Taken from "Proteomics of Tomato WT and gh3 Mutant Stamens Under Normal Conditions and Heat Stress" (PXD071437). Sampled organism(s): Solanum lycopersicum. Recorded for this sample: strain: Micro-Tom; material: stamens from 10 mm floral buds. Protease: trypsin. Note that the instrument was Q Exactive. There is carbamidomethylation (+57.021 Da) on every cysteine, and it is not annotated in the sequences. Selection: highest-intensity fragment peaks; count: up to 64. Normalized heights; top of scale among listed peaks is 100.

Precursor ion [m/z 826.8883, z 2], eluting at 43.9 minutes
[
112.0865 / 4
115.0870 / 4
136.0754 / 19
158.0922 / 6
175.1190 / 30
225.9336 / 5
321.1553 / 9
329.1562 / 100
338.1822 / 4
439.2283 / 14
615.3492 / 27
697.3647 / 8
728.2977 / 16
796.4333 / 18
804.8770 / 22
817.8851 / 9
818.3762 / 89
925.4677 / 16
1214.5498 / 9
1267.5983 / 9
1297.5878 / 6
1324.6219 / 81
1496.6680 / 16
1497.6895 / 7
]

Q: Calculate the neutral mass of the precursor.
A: With 1.00728 as the proton mass, (m/z − 1.00728) × 2 = 1651.762 Da.

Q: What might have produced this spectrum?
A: RGDGPTLVECETYR
Estimated probability: 99%

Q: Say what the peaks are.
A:
mz,ion
112.0865,imm. R-17
136.0754,imm. Y
158.0922,y1-17
175.1190,y1
321.1553,y2-17
329.1562,b3
338.1822,y2
439.2283,y3
697.3647,b7
728.2977,y5
796.4333,b8
817.8851,precursor-18^2
818.3762,precursor-17^2
925.4677,b9
1214.5498,b11
1267.5983,y10
1297.5878,b12-18
1324.6219,y11
1496.6680,y13

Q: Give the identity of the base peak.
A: The signal at m/z 329.1562 corresponds to b3, namely the first 3 residues (RGD), charge 1+.

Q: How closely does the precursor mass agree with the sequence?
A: The theoretical m/z is 826.8885, which gives an error of -0.2 ppm.

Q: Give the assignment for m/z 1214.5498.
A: What appears at m/z 1214.5498 is b11, namely the first 11 residues (RGDGPTLVECE), charge 1+.